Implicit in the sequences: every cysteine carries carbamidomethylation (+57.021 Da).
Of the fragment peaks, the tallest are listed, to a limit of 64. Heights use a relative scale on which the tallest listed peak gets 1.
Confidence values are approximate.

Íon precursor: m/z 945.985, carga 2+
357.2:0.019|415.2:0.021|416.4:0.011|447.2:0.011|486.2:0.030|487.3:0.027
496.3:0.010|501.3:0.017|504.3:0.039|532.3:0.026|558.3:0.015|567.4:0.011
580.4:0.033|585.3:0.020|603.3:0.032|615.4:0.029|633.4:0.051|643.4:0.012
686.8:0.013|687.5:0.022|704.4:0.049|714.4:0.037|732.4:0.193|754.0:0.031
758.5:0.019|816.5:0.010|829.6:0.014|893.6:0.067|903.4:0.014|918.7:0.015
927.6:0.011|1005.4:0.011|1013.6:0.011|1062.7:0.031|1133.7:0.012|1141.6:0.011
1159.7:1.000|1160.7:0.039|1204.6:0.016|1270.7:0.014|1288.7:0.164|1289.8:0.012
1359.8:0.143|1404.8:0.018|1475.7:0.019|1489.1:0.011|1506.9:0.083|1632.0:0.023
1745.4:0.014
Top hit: VEGVFAEPGSCASIAGVLK (near certain)
Mods: only the fixed ones
Formula: C83H135N21O27S
Cleavages seen: 9 of 18
Precursor neutral mass: 1889.955 Da
Order not shown by the fragments: V1-V4, G9-C11, S13-A15, G16-V17, L18-K19
Peak annotations:
687.5: y7
758.5: y8 +A
1062.7: y11 +GSC
1159.7: y12 +P
580.4: y12(2+)
1288.7: y13 +E
1359.8: y14 +A
1506.9: y15 +F
754.0: y15(2+)
532.3: b5
603.3: b6 +A
732.4: b7 +E
1204.6: b12
1475.7: b15 +SIA
1632.0: b17 +GV
1270.7: y13-18
714.4: b7-18
504.3: a5
704.4: a7
1160.7: y12 13C
1289.8: y13 13C

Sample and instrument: Source species: Bacillus subtilis subsp. subtilis str. 168. Digested with trypsin. Precursor fragmentation: CID. Fragment tolerance: 0.5 m/z.